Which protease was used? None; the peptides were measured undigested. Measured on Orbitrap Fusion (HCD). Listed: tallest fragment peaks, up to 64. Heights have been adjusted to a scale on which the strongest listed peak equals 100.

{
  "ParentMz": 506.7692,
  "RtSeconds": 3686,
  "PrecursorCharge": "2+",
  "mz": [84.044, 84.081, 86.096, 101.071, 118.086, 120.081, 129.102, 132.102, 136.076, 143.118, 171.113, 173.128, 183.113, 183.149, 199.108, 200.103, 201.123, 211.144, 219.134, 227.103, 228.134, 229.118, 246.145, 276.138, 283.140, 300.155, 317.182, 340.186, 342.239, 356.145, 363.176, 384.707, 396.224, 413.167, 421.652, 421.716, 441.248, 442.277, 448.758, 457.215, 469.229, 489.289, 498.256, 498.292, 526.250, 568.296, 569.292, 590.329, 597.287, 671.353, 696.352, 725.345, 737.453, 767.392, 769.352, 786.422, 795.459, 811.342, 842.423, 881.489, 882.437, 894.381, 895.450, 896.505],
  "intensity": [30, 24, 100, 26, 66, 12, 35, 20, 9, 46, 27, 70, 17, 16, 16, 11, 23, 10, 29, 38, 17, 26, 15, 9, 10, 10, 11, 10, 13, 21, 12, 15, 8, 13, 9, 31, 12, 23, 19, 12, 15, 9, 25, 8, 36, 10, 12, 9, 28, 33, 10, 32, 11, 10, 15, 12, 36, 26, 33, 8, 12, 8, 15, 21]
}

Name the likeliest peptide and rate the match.
* AVPEEGLAQV 99%

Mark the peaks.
[(118.086, "y1+"), (246.145, "y2+"), (317.182, "y3+"), (842.423, "y8+"), (171.113, "b2+"), (526.250, "b5+"), (696.352, "b7+"), (767.392, "b8+"), (895.450, "b9+"), (228.134, "y2-H2O+"), (229.118, "y2-NH3+"), (300.155, "y3-NH3+"), (143.118, "a2+"), (498.256, "prec-NH3++"), (356.145, "int(PEE)"), (413.167, "int(PEEG)"), (597.287, "int(PEEGLA)"), (84.044, "E-H2O immonium"), (86.096, "L/I immonium"), (101.071, "Q immonium")]

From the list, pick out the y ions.
y1, y2, y3 and y8.

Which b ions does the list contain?
b2, b5, b7, b8 and b9.

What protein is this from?
Trinucleotide repeat-containing gene 18 protein (TNRC18, O15417), residues 1273 to 1282.